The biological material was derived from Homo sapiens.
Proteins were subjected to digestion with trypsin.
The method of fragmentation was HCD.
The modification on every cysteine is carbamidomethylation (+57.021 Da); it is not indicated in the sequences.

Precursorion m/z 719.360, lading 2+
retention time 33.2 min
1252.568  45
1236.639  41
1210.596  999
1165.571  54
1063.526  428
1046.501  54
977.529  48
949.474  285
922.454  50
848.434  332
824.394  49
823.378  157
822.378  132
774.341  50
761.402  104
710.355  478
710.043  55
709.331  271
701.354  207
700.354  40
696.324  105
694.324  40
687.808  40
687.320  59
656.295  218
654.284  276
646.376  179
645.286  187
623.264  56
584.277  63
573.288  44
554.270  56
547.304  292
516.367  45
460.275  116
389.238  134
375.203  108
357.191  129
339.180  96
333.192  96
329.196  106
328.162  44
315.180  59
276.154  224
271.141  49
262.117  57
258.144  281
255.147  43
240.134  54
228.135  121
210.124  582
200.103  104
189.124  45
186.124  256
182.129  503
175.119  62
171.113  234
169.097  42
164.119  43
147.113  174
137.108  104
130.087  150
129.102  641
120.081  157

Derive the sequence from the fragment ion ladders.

The precursor, m/z 719.360 with charge state 2+, has neutral mass 1436.705 Da.

The y-ion series, read from the C-terminus, with a start of 19.018 (water plus a proton):
y1 147.113: +128.095 = K
y2 276.154: +129.041 = E
y3 389.238: +113.084 = L/I
y4 460.275: +71.037 = A
y5 547.304: +87.029 = S
y6 646.376: +99.072 = V
y7 761.402: +115.026 = D
y8 848.434: +87.032 = S
y9 949.474: +101.040 = T
y10 1063.526: +114.052 = N
y11 1210.596: +147.070 = F
MH+ - last y ion: 227.12 = a mass that would fit L/I + N, or Q + V

b ladder (N-terminus first), start = proton (1.007):
b2 228.135: +227.128 = a mass that would fit A + R, or L/I + N, or Q + V
b3 375.203: +147.068 = F

Partial sequence: <gap 227.128>FNTSDVSALEK. Leu and Ile weigh the same, so both are written L.

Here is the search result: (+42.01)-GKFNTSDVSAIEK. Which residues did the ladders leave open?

(+42.01)-GK weighs 227.127, for the gap of 227.128.
The peptide's calculated mass is 1436.715 Da.

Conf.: 0.90
Peak annotations: y1 (147.11), y2 (276.15), y3 (389.24), y4 (460.28), y5 (547.30), y6 (646.38), y7 (761.40), y8 (848.43), y9 (949.47), y10 (1063.53), y11 (1210.60), b2 (228.14), b3 (375.20), y1-H2O (129.10), y1-NH3 (130.09), y2-H2O (258.14), y6-NH3^2+ (315.18), y10-NH3 (1046.50), b2-H2O (210.12), b3-H2O (357.19), b7-H2O (774.34), p-H2O^2+ (710.36), internal-FN (262.12), Imm-F (120.08)